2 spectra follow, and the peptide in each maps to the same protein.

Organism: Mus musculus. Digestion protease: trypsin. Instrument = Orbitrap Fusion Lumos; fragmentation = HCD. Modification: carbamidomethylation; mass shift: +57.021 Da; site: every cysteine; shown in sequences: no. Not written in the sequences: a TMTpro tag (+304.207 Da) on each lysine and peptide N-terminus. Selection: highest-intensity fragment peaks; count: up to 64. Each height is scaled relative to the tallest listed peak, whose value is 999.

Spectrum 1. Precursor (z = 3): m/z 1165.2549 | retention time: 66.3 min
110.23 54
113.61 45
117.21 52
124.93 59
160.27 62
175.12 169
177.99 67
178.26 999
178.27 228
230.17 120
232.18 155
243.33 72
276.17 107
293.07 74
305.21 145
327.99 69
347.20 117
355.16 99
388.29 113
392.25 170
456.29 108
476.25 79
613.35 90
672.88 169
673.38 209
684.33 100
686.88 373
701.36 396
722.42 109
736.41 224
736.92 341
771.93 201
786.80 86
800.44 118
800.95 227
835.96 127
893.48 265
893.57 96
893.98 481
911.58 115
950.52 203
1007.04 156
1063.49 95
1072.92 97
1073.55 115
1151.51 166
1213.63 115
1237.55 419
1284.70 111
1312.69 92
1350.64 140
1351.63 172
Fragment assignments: 175.12 y1; 276.17 y2; 305.21 whole tag; 347.20 y3; 355.16 int PQE; 392.25 b1; 456.29 b3²⁺; 476.25 y4; 613.35 b6²⁺; 684.33 y6-NH3; 686.88 b7²⁺; 701.36 y6; 736.41 b8²⁺; 736.92 b8²⁺ M+1; 771.93 b9²⁺; 800.44 b10²⁺; 800.95 b10²⁺ M+1; 835.96 b11²⁺; 893.48 b12²⁺; 893.57 b3-H2O; 893.98 b12²⁺ M+1; 911.58 b3; 1007.04 b14²⁺; 1063.49 y9; 1237.55 y11; 1350.64 y12; 1351.63 y12 M+1
Putative peptide: SSKPGCFVAGADINMLSSCTTPQEATR - 0.99

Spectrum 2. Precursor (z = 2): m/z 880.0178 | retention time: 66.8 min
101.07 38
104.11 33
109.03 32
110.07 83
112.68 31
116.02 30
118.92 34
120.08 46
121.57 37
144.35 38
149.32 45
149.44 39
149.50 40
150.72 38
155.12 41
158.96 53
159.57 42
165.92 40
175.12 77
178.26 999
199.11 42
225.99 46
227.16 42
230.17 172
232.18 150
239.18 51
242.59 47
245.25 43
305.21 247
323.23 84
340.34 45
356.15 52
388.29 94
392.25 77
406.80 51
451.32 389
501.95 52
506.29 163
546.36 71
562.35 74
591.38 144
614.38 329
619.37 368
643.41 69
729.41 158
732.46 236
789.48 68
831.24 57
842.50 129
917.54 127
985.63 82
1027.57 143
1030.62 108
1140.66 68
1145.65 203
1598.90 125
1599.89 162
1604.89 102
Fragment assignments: 101.07 imm(Q); 305.21 whole tag; 392.25 b1; 451.32 y1; 506.29 b2; 591.38 a3; 614.38 y2; 619.37 b3; 729.41 y3; 732.46 b4; 789.48 b5; 842.50 y4; 917.54 b6; 1030.62 b7; 1140.66 y7; 1145.65 b8
Putative peptide: SNLIGQLDYK - 0.99

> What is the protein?
Trifunctional enzyme subunit alpha, mitochondrial (Hadha, Q8BMS1).

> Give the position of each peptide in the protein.
SSKPGCFVAGADINMLSSCTTPQEATR (92-118), SNLIGQLDYK (427-436).

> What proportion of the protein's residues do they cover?
The coverage comes to 37 of 763 residues, or 5%.